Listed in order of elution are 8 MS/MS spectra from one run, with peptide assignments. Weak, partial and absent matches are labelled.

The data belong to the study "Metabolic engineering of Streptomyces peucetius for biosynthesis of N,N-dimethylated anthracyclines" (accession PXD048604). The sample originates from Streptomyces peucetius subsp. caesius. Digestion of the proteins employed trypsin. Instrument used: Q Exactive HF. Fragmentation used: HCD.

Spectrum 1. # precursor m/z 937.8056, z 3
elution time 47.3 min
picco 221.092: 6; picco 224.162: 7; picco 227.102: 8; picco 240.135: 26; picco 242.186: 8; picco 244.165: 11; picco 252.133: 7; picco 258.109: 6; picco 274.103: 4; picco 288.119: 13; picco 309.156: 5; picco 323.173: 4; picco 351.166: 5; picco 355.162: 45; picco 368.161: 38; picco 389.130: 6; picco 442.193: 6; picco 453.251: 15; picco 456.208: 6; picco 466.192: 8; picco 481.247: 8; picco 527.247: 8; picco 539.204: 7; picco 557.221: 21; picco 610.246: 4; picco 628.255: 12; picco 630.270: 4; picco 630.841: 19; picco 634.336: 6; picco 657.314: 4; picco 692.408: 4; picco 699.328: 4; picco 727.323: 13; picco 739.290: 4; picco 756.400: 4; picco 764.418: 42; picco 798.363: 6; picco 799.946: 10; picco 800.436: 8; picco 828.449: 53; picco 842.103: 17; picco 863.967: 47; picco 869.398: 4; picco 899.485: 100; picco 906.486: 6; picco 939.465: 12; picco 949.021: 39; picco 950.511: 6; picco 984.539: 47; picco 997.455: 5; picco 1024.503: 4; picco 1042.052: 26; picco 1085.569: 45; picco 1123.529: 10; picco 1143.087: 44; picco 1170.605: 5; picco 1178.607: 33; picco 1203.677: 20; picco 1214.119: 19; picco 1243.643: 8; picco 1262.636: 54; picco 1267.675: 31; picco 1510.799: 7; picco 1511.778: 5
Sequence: SAEPAADSDAVAAGAPGLPGREEVFATVR (very strong)
Formula: C120H191N35O43; Mass error: +4.1 ppm; Explained intensity: 70%; Backbone bonds with an ion: 14 of 28
Matched peaks:
227.102: internal-EP
240.135: internal-PAA
258.109: internal-AAD
274.103: internal-ADS
288.119: b3
355.162: internal-PAAD
389.130: internal-ADSD
442.193: internal-PAADS
456.208: b5
527.247: b6
557.221: internal-PAADSD
630.841: y11++
692.408: y6
764.418: y14++
828.449: y16++
842.103: y26+++
863.967: y17++
899.485: y18++
949.021: y19++
984.539: y20++
1042.052: y21++
1085.569: y22++
1143.087: y23++
1178.607: y24++
1214.119: y25++
1243.643: y11-NH3
1262.636: y26++
1510.799: y14-NH3

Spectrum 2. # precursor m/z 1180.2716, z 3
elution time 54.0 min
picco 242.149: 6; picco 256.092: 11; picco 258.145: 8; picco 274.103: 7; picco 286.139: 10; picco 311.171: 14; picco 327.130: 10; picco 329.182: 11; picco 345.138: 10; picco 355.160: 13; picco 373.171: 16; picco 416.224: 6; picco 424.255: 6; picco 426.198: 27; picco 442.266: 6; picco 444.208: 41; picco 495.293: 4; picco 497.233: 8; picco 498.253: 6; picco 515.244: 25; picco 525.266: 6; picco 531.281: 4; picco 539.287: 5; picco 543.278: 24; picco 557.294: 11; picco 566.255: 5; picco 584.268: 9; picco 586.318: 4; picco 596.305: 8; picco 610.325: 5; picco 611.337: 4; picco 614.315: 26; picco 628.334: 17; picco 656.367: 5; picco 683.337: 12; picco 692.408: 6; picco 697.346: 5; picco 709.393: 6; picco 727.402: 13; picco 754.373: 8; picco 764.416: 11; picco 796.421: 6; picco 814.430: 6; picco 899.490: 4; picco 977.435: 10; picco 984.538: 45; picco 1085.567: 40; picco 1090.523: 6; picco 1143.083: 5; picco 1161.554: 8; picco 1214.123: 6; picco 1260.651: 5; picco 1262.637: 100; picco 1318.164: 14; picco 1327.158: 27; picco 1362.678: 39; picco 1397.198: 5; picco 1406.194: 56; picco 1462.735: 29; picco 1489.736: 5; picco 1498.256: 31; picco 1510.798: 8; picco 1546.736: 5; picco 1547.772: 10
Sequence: AVDSAVALSAEPAADSDAVAAGAPGLPGREEVFATVR as its M+1 isotope (very strong)
Formula: C152H245N43O54; Explained intensity: 78%; Backbone bonds with an ion: 18 of 36
Matched peaks:
242.149: internal-AVA
256.092: internal-DSA-H2O
258.145: a3
274.103: internal-DSA
286.139: b3
329.182: internal-SAVA
345.138: internal-AADS
355.160: b4-H2O
373.171: b4
426.198: b5-H2O
444.208: b5
525.266: b6-H2O
543.278: b6
586.318: a7
596.305: b7-H2O
614.315: b7
692.408: y6
709.393: b8-H2O
727.402: b8
764.416: y14++
796.421: b9-H2O
814.430: b9
899.490: y18++
984.538: y20++
1085.567: y22++
1143.083: y23++
1214.123: y25++
1260.651: y11
1262.637: y26++
1318.164: y27-H2O++
1327.158: y27++
1362.678: y28++
1397.198: y29-H2O++
1406.194: y29++
1462.735: y30++
1489.736: y31-NH3++
1498.256: y31++
1510.798: y14-NH3
1546.736: b33++
1547.772: y32++

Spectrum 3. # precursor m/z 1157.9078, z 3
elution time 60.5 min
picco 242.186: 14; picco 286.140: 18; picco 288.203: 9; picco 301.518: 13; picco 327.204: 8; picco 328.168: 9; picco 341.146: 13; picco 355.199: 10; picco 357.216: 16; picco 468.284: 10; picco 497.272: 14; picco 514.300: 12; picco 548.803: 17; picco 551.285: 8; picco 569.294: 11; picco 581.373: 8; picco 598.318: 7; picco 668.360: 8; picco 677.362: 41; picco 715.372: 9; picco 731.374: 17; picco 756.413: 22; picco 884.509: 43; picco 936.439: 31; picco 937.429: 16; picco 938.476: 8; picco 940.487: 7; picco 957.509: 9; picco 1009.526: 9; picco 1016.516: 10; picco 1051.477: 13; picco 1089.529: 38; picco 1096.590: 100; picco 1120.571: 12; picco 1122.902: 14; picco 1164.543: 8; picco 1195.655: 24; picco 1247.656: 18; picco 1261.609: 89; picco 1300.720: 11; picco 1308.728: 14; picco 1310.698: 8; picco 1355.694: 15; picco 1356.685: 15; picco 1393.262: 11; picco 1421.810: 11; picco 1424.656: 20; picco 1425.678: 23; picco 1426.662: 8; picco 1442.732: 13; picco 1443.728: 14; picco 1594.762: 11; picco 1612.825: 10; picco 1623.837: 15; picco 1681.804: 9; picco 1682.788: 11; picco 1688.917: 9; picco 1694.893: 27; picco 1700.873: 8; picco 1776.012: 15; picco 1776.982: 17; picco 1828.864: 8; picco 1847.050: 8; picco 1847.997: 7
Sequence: GATEPLGGYKDPKPMVFSGLYPLDGSDYPELR as its M+2 isotope (strong)
Formula: C158H237N37O49S; Explained intensity: 36%; Backbone bonds with an ion: 13 of 31
Matched peaks:
286.140: internal-LDG
288.203: y2
328.168: internal-PMV
341.146: b4-H2O
497.272: y4-NH3
514.300: y4
551.285: b6-H2O
569.294: b6
677.362: y5
936.439: y8
938.476: b18++
1051.477: y9
1089.529: b11
1164.543: y10
1261.609: y11
1424.656: y12
1594.762: y14
1623.837: b16-H2O
1681.804: y15
1828.864: y16

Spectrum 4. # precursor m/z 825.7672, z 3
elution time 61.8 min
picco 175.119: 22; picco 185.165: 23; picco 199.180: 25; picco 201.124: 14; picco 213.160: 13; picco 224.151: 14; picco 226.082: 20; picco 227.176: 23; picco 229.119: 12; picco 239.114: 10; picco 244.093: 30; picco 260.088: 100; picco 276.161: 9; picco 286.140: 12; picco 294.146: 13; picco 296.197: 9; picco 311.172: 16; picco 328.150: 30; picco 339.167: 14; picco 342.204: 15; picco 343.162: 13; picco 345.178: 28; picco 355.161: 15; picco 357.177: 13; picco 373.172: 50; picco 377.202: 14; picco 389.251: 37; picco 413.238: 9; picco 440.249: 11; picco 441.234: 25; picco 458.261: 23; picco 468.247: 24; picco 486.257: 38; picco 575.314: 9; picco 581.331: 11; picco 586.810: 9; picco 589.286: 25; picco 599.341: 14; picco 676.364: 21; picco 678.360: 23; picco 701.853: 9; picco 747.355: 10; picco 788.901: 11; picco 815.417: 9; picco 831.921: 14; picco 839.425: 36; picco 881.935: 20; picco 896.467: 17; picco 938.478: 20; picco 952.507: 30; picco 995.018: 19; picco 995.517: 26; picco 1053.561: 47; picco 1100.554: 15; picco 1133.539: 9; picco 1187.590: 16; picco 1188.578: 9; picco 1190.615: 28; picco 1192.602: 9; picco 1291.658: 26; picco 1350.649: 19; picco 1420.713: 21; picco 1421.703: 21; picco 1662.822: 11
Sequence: SGDLLLLDAGVETHTLYTADITR as its M+1 isotope (very strong)
Formula: C108H176N28O38; Explained intensity: 68%; Backbone bonds with an ion: 16 of 22
Matched peaks:
175.119: y1
199.180: internal-LL-CO
201.124: internal-DL-CO
227.176: internal-LL
229.119: internal-DL
239.114: internal-TH
244.093: internal-DAG
260.088: b3
286.140: internal-GDL
342.204: internal-DLL
343.162: internal-DAGV
345.178: a4
355.161: b4-H2O
357.177: internal-LDAG
373.172: b4
389.251: y3
413.238: internal-LLDA
458.261: a5
468.247: b5-H2O
486.257: b5
575.314: y5
581.331: b6-H2O
586.810: y10-H2O++
599.341: b6
676.364: y6
701.853: y12-H2O++
788.901: y14++
815.417: y15-H2O++
839.425: y7
881.935: y16++
938.478: y17++
952.507: y8
995.018: y18++
995.517: y18++ isotope
1053.561: y9
1190.615: y10
1291.658: y11
1420.713: y12

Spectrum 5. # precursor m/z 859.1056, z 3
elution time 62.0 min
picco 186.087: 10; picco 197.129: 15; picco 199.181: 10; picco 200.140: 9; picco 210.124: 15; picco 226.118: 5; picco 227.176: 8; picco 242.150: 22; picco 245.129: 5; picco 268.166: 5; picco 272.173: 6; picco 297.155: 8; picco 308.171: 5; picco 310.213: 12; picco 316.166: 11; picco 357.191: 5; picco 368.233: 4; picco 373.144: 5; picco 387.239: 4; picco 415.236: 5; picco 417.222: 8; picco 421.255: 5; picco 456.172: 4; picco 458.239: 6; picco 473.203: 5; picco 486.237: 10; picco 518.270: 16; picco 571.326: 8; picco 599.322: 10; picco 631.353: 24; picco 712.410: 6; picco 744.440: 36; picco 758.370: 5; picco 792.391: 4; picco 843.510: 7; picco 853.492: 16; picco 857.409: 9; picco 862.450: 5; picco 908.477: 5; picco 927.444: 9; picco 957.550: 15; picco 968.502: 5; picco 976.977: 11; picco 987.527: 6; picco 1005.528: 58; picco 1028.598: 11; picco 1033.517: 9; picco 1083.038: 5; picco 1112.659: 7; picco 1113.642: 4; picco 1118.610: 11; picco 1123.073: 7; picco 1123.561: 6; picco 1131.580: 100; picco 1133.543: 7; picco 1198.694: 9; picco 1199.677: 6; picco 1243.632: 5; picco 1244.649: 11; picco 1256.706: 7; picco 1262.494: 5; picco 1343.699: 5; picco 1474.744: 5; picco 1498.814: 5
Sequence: EAADSSQLTDEDIGLANVILTNGAR as its M+2 isotope (strong)
Formula: C106H177N31O43; Explained intensity: 20%; Backbone bonds with an ion: 9 of 24
Matched peaks:
417.222: y4
456.172: b5-H2O
518.270: y5
631.353: y6
744.440: y7
843.510: y8
957.550: y9
1028.598: y10
1198.694: y12
1262.494: b12

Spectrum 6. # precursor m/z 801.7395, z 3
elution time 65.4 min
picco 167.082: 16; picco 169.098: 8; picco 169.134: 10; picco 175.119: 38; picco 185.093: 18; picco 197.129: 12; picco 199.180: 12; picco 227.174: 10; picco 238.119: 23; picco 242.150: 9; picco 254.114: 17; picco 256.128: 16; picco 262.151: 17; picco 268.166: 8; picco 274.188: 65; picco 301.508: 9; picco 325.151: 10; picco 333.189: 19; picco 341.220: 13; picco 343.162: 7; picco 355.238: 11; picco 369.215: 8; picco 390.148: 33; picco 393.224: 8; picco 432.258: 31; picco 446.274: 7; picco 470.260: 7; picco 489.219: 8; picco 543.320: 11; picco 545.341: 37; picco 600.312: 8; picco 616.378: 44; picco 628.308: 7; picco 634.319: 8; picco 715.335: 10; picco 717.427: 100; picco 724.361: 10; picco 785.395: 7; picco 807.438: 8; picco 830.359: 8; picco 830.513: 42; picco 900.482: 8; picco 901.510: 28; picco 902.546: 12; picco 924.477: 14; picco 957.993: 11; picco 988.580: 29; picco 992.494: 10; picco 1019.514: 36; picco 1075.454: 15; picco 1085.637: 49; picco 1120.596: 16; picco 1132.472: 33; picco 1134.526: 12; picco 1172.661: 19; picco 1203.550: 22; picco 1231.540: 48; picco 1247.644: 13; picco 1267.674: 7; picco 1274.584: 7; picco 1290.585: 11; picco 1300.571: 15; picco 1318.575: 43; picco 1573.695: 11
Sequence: C[Pyro-carbamidomethyl]FVVDERGEGVSPSAITALVASR (moderate)
Matched peaks:
167.082: internal-SP-H2O
175.119: y1
185.093: internal-SP
238.119: internal-PSA-H2O
256.128: internal-PSA
262.151: y2
333.189: y3
343.162: internal-GEGV
369.215: internal-PSAI
390.148: b3
432.258: y4
470.260: internal-PSAIT
489.219: b4
543.320: y11++
545.341: y5
616.378: y6
717.427: y7
830.513: y8
900.482: y18++
957.993: y19++
988.580: y10
1075.454: b9
1085.637: y11
1132.472: b10
1172.661: y12
1203.550: a11
1231.540: b11
1290.585: a12
1300.571: b12-H2O
1318.575: b12
1573.695: b15

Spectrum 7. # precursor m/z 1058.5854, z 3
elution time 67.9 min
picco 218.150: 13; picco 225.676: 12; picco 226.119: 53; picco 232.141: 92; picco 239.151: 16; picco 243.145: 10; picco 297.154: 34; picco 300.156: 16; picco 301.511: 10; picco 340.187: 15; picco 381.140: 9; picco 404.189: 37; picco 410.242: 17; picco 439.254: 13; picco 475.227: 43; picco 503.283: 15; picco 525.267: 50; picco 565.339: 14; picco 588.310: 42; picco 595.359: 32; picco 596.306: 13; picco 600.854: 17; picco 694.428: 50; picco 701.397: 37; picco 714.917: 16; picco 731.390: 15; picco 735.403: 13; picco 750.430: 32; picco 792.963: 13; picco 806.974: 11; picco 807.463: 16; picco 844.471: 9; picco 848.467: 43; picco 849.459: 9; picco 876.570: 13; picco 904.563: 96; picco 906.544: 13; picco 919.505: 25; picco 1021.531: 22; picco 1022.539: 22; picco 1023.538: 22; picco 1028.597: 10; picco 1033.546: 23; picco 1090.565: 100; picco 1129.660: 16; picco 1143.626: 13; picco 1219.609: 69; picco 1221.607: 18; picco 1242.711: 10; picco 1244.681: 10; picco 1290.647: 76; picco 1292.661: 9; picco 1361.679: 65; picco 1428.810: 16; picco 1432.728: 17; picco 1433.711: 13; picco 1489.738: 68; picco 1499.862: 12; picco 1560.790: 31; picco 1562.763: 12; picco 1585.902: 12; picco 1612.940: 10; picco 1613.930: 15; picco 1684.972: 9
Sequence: VRPLEVPLPQALDALAGAAAEGNAFLLAGDGR as its M+1 isotope (strong)
Formula: C141H230N40O43; Explained intensity: 81%; Backbone bonds with an ion: 22 of 31
Matched peaks:
226.119: internal-PQ
232.141: y2
239.151: b2-NH3
297.154: internal-PQA
300.156: internal-ALD
340.187: internal-PLE
404.189: y4
410.242: internal-LPQA
439.254: internal-PLEV
475.227: y5
525.267: internal-PQALD
565.339: b10++
588.310: y6
595.359: b5
596.306: internal-PQALDA
600.854: b11++
694.428: b6
701.397: y7
714.917: b13++
750.430: b14++
806.974: b15++
848.467: y8
876.570: a8
904.563: b8
919.505: y9
1022.539: y22++
1033.546: y10
1090.565: y11
1129.660: b10
1219.609: y12
1290.647: y13
1361.679: y14
1428.810: b13
1432.728: y15
1489.738: y16
1499.862: b14
1560.790: y17
1612.940: b15
1613.930: b15 isotope

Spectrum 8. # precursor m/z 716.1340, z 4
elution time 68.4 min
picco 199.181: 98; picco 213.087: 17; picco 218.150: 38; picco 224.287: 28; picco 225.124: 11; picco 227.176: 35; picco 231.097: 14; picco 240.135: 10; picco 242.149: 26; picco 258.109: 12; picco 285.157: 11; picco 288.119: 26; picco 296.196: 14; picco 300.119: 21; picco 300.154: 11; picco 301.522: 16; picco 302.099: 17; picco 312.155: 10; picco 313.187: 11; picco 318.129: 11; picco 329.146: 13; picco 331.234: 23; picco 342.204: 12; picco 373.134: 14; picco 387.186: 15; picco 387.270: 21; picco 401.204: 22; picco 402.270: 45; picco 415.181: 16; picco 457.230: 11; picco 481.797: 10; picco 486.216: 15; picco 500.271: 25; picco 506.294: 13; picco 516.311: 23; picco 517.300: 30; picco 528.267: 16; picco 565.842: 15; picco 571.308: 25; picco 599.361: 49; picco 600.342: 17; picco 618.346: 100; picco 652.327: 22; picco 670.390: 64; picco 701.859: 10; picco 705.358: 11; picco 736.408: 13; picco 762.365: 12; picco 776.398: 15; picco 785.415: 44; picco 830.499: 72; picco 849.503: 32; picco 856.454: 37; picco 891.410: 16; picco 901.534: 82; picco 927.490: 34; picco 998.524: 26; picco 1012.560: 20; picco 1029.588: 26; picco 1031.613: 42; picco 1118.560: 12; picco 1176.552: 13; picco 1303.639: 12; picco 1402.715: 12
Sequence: LLDDAAYEKVNAVSTQ[Deamidated]IQALVTDALAK (moderate); LLDDAAYEKVNAVSTQIQALVTDALAK as its M+1 isotope (very weak)
A deamidated peptide is hard to tell from a heavier isotope of the unmodified one.
Matched peaks, assuming the first:
199.181: a2
213.087: internal-TQ[Deamidated]-H2O
218.150: y2
227.176: b2
231.097: internal-TQ[Deamidated]
242.149: internal-IQ
258.109: internal-DAA
285.157: internal-VNA
288.119: internal-TDA
300.119: internal-STQ[Deamidated]-H2O
300.154: internal-DAL
302.099: internal-DDA
313.187: internal-IQA
318.129: internal-STQ[Deamidated]
331.234: y3
342.204: b3
373.134: internal-DDAA
387.186: internal-VTDA
401.204: internal-TDAL
402.270: y4
415.181: internal-LDDA
457.230: b4
500.271: y5-NH3
506.294: y10-H2O++
517.300: y5
528.267: b5
600.342: y6-H2O
618.346: y6
652.327: b12++
701.859: b13++
762.365: b7
830.499: y8
891.410: b8
901.534: y9
1012.560: y10-NH3
1029.588: y10
1118.560: b10
1303.639: b12
1402.715: b13